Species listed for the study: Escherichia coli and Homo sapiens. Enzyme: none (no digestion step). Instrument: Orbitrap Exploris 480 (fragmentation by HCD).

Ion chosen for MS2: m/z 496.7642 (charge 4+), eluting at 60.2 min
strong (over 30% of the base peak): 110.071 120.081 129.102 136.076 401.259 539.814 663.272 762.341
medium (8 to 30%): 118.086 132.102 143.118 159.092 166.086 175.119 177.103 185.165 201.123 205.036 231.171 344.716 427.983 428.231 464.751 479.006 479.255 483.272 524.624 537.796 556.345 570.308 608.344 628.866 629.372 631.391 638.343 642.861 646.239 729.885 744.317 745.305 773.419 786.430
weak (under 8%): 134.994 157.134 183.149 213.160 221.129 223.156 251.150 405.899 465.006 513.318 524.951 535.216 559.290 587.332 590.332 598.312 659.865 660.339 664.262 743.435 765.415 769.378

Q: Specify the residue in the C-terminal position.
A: Arginine (R)

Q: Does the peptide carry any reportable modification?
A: No modifications to list.

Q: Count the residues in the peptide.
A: 16 amino acid residues.

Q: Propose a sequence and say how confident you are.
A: {"AGFHLNEHLYNMIIRR": "near certain"}

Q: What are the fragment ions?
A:
110.071  immonium H
120.081  immonium F
136.076  immonium Y
175.119  y1
344.716  y5^2
405.899  y9^3
427.983  y13^4
428.231  y13^4+i
464.751  y14^4
465.006  y14^4+i
479.006  y15^4
479.255  y15^4+i
483.272  y7^2
524.624  y12^3
539.814  y8^2
570.308  y13^3
608.344  y9^2
638.343  y15^3
729.885  y11^2
786.430  y12^2